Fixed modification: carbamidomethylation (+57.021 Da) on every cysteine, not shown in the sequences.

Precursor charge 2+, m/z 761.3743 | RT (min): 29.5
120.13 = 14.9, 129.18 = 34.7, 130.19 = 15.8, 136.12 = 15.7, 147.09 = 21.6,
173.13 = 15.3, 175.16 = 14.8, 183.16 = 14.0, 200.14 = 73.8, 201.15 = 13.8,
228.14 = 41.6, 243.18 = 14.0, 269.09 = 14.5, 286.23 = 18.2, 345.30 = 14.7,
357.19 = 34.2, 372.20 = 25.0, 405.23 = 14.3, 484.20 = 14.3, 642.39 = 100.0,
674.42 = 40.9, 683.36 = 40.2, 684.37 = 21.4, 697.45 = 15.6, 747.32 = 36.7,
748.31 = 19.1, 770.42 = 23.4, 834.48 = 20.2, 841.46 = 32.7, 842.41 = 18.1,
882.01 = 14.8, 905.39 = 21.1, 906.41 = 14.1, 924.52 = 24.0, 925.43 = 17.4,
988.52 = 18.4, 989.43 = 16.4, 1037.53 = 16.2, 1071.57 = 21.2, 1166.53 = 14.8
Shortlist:
* NIELM(+15.99)ASPSIM(+15.99)QR 99%
Modified residues: oxidation on M5 and oxidation on M11; Elemental formula: C62H108N18O22S2; Precursor mass error: +0.9 ppm; Cleavages seen: 6 of 12; Source protein: Glutathione-binding protein GsiB (gsiB, Q8X6V9); Residues: 257-269; Species: Escherichia coli; Residues whose order the peaks leave open: N1-I2, L4-M5, P8-Q12
Peak annotations: 175.16 [y1], 747.32 [y6], 834.48 [y7], 905.39 [y8], 228.14 [b2], 357.19 [b3], 286.23 [y2-NH3], 200.14 [a2], 748.31 [y6 isotope], 906.41 [y8 isotope]

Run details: Sample organism: Escherichia coli. Digest: trypsin. Run on Orbitrap Fusion Lumos, fragmented with HCD. The fragment scans are low resolution (about ±0.5 m/z).